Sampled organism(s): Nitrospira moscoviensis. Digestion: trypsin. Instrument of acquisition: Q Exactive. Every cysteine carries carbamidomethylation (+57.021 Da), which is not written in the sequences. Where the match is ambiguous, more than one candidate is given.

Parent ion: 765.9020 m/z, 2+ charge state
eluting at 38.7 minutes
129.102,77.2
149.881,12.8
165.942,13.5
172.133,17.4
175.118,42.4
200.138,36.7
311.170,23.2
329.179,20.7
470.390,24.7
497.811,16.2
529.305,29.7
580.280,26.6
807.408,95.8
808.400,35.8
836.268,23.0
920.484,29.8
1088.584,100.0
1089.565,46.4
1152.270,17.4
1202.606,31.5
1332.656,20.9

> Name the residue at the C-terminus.
Arginine, i.e. R.

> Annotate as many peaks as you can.
- 175.118: y1
- 200.138: b2
- 311.170: b3-H2O
- 329.179: b3
- 580.280: y5
- 807.408: y8
- 920.484: y9
- 1088.584: y11
- 1202.606: y12

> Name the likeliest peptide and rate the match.
AKENPAIGGIGSNFR
Assignment confidence: 99%
Runners-up: none close